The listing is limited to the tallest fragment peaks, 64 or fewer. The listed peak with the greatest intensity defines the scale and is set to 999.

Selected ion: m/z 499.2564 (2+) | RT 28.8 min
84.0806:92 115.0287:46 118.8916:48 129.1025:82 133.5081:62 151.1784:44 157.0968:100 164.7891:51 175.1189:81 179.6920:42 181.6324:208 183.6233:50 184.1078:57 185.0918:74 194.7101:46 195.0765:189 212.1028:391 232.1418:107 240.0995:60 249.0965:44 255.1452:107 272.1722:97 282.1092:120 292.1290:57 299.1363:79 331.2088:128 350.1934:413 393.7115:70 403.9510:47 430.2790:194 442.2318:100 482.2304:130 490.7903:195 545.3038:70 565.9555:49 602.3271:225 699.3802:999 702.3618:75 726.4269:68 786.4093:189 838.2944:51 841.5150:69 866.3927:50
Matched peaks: y1 +R = 175.1189 | y2 +G = 232.1418 | y3 +V = 331.2088 | y4 +V = 430.2790 | y5 +D = 545.3038 | y6 +G = 602.3271 | y7 +P = 699.3802 | y7(2+) = 350.1934 | y8 +S = 786.4093 | y8(2+) = 393.7115 | y9(2+) +P = 442.2318 | b2 +NP = 212.1028 | b3 +S = 299.1363 | b2-NH3 = 195.0765 | b3-NH3 = 282.1092 | a2 = 184.1078 | int. VG-CO = 129.1025 | int. VG = 157.0968 | int. PS = 185.0918
Potential peptides:
1) NPSPGDVVGR | 0.99
Chemical formula: C41H68N14O15 | Precursor mass error: -0.6 ppm | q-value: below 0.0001 | Observed mass: 996.498 Da | Order taken from the database: none

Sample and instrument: Sample from Arabidopsis thaliana. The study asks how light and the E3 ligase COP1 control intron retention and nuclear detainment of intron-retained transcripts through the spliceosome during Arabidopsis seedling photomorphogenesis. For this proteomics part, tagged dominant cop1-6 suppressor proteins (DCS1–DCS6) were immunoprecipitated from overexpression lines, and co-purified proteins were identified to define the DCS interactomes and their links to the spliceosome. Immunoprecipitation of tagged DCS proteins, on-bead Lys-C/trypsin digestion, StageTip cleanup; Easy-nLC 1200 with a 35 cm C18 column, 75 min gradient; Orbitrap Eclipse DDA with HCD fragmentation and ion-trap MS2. Recorded for this sample: genotype: DCS1 overexpression (YFP tag); treatment: immunoprecipitation bait DCS1 (YFP tag). The proteins underwent trypsin digestion. MS2 fragmentation method: HCD.